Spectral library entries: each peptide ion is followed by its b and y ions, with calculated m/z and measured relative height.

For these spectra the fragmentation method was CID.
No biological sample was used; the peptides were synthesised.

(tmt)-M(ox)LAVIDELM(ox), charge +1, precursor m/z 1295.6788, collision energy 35
- 377.206|10 "b1"
- 490.290|50 "b2"
- 561.327|120 "b3"
- 660.395|280 "b4"
- 773.479|330 "b5"
- 888.506|680 "b6"
- 919.480|20 "y8"
- 1017.549|580 "b7"
- 1130.633|1000 "b8"

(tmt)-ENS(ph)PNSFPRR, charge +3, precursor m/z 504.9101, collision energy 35
- 175.119|20 "y1"
- 214.640|10 "y3^2"
- 288.174|30 "y4^2"
- 331.220|20 "y2"
- 359.213|20 "b1"
- 428.273|80 "y3"
- 437.238|1000 "y7^2"
- 640.254|10 "b3"
- 669.806|30 "b9^2"
- 851.350|10 "b5"

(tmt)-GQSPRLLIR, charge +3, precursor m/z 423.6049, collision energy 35
- 175.119|250 "y1"
- 201.147|20 "y3^2"
- 287.192|30 "b1"
- 288.203|80 "y2"
- 335.740|20 "y5^2"
- 378.222|300 "b5^2"
- 384.266|240 "y6^2"
- 401.287|280 "y3"
- 415.250|440 "b2"
- 434.764|80 "b6^2"
- 491.811|670 "y8^2"
- 502.282|230 "b3"
- 514.371|310 "y4"
- 547.848|1000 "b8^2"
- 599.335|20 "b4"
- 767.525|20 "y6"
- 981.604|30 "b7"

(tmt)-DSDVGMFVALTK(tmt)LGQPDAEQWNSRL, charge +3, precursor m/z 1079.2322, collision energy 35
- 345.197|60 "b1"
- 432.229|30 "b2"
- 489.278|20 "y4"
- 547.256|420 "b3"
- 646.325|90 "b4"
- 675.357|50 "y5"
- 703.346|110 "b5"
- 757.373|30 "y13^2"
- 803.416|200 "y6"
- 834.386|210 "b6"
- 861.979|290 "b12^2"
- 918.521|380 "b13^2"
- 932.458|50 "y7"
- 936.002|60 "y14^2"
- 947.031|270 "b14^2"
- 981.455|240 "b7"
- 986.526|160 "y15^2"
- 1003.496|810 "y8"
- 1011.061|1000 "b15^2"
- 1043.068|120 "y16^2"
- 1059.587|20 "b16^2"
- 1080.523|90 "b8"
- 1117.101|790 "b17^2"
- 1118.522|150 "y9"
- 1128.121|50 "y18^2"
- 1151.560|170 "b9"
- 1152.619|110 "b18^2"
- 1201.655|80 "y19^2"
- 1215.575|580 "y10"
- 1217.140|290 "b19^2"
- 1264.645|100 "b10"
- 1267.175|60 "y20^2"
- 1281.170|50 "b20^2"
- 1295.686|150 "y21^2"
- 1343.634|50 "y11"
- 1345.220|490 "y22^2"
- 1365.692|50 "b11"
- 1374.209|30 "b21^2"
- 1400.655|320 "y12"
- 1402.734|80 "y23^2"
- 1431.231|40 "b22^2"
- 1446.250|160 "y24^2"
- 1474.747|70 "b23^2"
- 1513.739|160 "y13"
- 1722.950|10 "b12"
- 1870.997|20 "y14"
- 1972.045|20 "y15"

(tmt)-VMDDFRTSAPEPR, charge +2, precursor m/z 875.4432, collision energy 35
- 272.172|410 "y2"
- 328.672|10 "y6^2"
- 329.239|80 "b1"
- 460.279|60 "b2"
- 497.255|10 "b6^2"
- 498.267|60 "y4"
- 530.780|140 "y9^2"
- 547.779|10 "b7^2"
- 569.304|60 "y5"
- 575.306|600 "b3"
- 588.294|170 "y10^2"
- 626.813|10 "b9^2"
- 645.807|20 "y11^2"
- 656.336|60 "y6"
- 675.340|40 "b10^2"
- 690.333|1000 "b4"
- 711.328|40 "y12^2"
- 739.861|150 "b11^2"
- 757.384|140 "y7"
- 788.387|240 "b12^2"
- 837.401|40 "b5"
- 913.485|30 "y8"
- 993.503|70 "b6"
- 1060.553|660 "y9"
- 1094.550|30 "b7"
- 1175.580|450 "y10"
- 1181.582|20 "b8"
- 1252.619|60 "b9"
- 1290.607|20 "y11"
- 1349.672|10 "b10"
- 1421.648|20 "y12"
- 1478.715|950 "b11"
- 1575.767|50 "b12"

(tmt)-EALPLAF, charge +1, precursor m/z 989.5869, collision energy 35
- 359.213|160 "b1"
- 430.250|350 "b2"
- 447.260|30 "y4"
- 543.334|1000 "b3"
- 560.344|20 "y5"
- 640.387|80 "b4"
- 753.471|380 "b5"
- 824.508|680 "b6"

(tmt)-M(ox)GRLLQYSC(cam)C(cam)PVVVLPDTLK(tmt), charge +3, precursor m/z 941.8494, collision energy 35
- 376.276|131 "y1"
- 377.206|36 "b1"
- 401.747|36 "y5^2"
- 458.289|36 "y6^2"
- 472.781|48 "b6^2"
- 489.360|48 "y2"
- 590.407|155 "y3"
- 655.418|24 "y10^2"
- 677.844|36 "b9^2"
- 703.412|12 "b4"
- 705.434|36 "y4"
- 735.434|24 "y11^2"
- 757.859|119 "b10^2"
- 802.487|1000 "y5"
- 806.386|71 "b11^2"
- 815.449|48 "y12^2"
- 816.496|12 "b5"
- 855.920|345 "b12^2"
- 858.965|24 "y13^2"
- 905.454|357 "b13^2"
- 915.571|345 "y6"
- 954.988|655 "b14^2"
- 1004.526|24 "y15^2"
- 1011.530|929 "b15^2"
- 1014.640|250 "y7"
- 1107.618|24 "b7"
- 1113.708|95 "y8"
- 1117.610|167 "y17^2"
- 1168.094|24 "b18^2"
- 1212.776|24 "y9"
- 1224.171|60 "y19^2"
- 1224.636|83 "b19^2"
- 1309.829|60 "y10"
- 1354.681|24 "b9"
- 1469.860|12 "y11"
- 1514.712|24 "b10"
- 1710.833|12 "b12"

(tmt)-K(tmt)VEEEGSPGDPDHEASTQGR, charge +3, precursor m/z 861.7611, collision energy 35
- 360.199|10 "y3"
- 408.273|70 "b3^2"
- 443.212|100 "y8^2"
- 461.247|60 "y4"
- 472.794|70 "b4^2"
- 500.726|20 "y9^2"
- 537.316|140 "b5^2"
- 548.279|70 "y5"
- 549.252|320 "y10^2"
- 565.827|80 "b6^2"
- 587.428|50 "b1"
- 606.766|20 "y11^2"
- 609.343|270 "b7^2"
- 619.316|210 "y6"
- 635.276|10 "y12^2"
- 657.869|30 "b8^2"
- 683.803|290 "y13^2"
- 686.380|50 "b9^2"
- 686.497|30 "b2"
- 727.319|60 "y14^2"
- 743.893|1000 "b10^2"
- 748.358|160 "y7"
- 755.829|60 "y15^2"
- 792.419|30 "b11^2"
- 815.539|60 "b3"
- 820.351|70 "y16^2"
- 849.933|180 "b12^2"
- 885.417|350 "y8"
- 918.462|50 "b13^2"
- 944.582|30 "b4"
- 982.984|90 "b14^2"
- 998.928|20 "y19^2"
- 1000.444|20 "y9"
- 1018.502|40 "b15^2"
- 1073.624|60 "b5"
- 1097.497|670 "y10"
- 1112.542|10 "b17^2"
- 1130.646|30 "b6"
- 1205.082|50 "b19^2"
- 1212.524|20 "y11"
- 1217.678|180 "b7"
- 1269.545|30 "y12"
- 1366.598|80 "y13"
- 1371.752|10 "b9"
- 1486.779|200 "b10"